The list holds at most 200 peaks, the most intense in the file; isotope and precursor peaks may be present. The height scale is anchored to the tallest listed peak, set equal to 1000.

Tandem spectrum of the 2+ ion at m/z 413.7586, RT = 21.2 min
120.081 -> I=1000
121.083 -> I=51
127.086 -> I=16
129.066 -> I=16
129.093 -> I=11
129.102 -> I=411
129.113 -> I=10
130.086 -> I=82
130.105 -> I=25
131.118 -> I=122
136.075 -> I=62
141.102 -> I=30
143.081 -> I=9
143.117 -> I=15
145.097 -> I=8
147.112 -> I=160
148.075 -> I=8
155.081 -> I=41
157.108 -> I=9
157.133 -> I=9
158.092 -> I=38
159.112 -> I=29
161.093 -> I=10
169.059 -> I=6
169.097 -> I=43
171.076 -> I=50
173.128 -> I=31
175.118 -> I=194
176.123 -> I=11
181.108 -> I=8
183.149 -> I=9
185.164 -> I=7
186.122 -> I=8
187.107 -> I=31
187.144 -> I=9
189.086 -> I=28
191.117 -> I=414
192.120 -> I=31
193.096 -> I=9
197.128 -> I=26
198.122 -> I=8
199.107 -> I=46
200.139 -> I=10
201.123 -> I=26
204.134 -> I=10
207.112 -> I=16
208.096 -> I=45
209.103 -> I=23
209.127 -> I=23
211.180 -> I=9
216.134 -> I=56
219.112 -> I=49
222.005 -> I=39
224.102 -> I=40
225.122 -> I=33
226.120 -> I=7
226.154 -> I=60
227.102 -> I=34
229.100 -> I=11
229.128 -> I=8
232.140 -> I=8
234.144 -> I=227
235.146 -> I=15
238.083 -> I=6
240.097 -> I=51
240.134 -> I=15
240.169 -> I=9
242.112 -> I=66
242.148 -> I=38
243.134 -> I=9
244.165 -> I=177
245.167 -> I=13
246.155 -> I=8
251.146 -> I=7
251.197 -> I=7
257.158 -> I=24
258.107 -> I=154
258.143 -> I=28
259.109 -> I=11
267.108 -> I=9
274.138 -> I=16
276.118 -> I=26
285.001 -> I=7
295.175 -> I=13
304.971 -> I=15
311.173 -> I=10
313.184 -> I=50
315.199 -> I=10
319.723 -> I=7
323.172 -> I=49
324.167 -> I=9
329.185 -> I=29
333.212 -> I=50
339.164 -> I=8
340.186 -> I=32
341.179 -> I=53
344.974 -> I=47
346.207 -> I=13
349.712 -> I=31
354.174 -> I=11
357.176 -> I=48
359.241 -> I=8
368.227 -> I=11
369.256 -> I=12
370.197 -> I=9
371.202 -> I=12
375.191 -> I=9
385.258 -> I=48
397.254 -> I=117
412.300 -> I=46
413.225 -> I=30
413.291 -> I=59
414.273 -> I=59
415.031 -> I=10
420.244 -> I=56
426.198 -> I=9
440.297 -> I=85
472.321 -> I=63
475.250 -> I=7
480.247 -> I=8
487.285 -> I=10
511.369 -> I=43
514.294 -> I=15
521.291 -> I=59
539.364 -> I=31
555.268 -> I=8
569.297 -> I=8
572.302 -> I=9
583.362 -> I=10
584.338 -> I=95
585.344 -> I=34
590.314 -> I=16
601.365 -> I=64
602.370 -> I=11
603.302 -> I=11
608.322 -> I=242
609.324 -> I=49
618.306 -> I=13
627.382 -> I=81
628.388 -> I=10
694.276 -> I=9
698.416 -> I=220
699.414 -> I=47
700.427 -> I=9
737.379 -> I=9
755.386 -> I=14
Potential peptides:
* KPELLAR: 0.45
* KPEILAR: 0.45
Observed mass: 825.503 Da
What each peak is, assuming the first: 698.416 y6 | 175.118 y1 | 584.338 y5-NH3 | 601.365 y5 | 472.321 y4 | 226.154 b2 | 699.414 y6 iso1 | 158.092 y1-NH3 | 585.344 y5-NH3 iso1 | 349.712 y6^2 | 209.127 b2-NH3 | 176.123 y1 iso1 | 602.370 y5 iso1 | 129.113 Imm-R | 157.108 y1-H2O | 246.155 y2 | 359.241 y3 | 229.128 y2-NH3

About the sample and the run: The sample under study is from Mus musculus. The sample: material: male germ cells; fraction: fraction 3. Protease for the digest: trypsin. Mass spectrometer: Q Exactive HF. Fragmentation method: HCD.